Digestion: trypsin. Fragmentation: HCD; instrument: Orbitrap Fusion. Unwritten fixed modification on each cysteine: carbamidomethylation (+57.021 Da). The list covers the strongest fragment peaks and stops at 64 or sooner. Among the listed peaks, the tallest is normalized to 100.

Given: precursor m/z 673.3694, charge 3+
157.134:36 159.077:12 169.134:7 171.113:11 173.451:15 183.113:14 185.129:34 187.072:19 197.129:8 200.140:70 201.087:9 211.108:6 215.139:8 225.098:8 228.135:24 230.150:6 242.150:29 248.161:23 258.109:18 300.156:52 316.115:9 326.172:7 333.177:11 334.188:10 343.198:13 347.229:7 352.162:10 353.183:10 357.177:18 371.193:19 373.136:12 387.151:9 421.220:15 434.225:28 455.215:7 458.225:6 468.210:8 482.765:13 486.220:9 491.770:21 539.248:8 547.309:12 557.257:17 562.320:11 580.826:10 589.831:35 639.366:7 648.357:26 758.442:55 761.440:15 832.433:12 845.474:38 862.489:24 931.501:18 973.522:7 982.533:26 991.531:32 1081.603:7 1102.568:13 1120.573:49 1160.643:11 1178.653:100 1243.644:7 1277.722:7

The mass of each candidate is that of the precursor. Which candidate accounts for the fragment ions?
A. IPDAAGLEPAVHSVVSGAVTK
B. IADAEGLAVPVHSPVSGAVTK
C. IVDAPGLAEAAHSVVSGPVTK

Option B, IADAEGLAVPVHSPVSGAVTK. Matched b and y fragment ions: 4 for A, 16 for B and 3 for C.

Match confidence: confident
Labelled peaks:
y2+ 248.161
y3+ 347.229
y6+ 562.320
y8+ 758.442
y9+ 845.474
y10+ 982.533
y10++ 491.770
y11+ 1081.603
y12+ 1178.653
y12++ 589.831
y13+ 1277.722
y13++ 639.366
b2+ 185.129
b3+ 300.156
b4+ 371.193
b6+ 557.257
y2-H2O+ 230.150
y10-H2O++ 482.765
y12-H2O+ 1160.643
y12-H2O++ 580.826
b4-H2O+ 353.183
b6-H2O+ 539.248
a2+ 157.134
a4+ 343.198
AD-CO internal 159.077
VP-CO internal 169.134
GL internal 171.113
AD internal 187.072
VP internal 197.129
AE internal 201.087
HS internal 225.098
GLA internal 242.150
ADA internal 258.109
DAE internal 316.115
PVH internal 334.188
DAEG internal 373.136
ADAE internal 387.151
PVHS internal 421.220
Probable co-eluting peptide: NLEETLTITGEK, 2+, precursor 674.36. Ions: b2+ 228.135, y3+ 333.177, b3+ 357.177, y4+ 434.225, b4+ 486.220, y5+ 547.309, y6+ 648.357, y7+ 761.440, y8+ 862.489, y9+ 991.531, y10+ 1120.573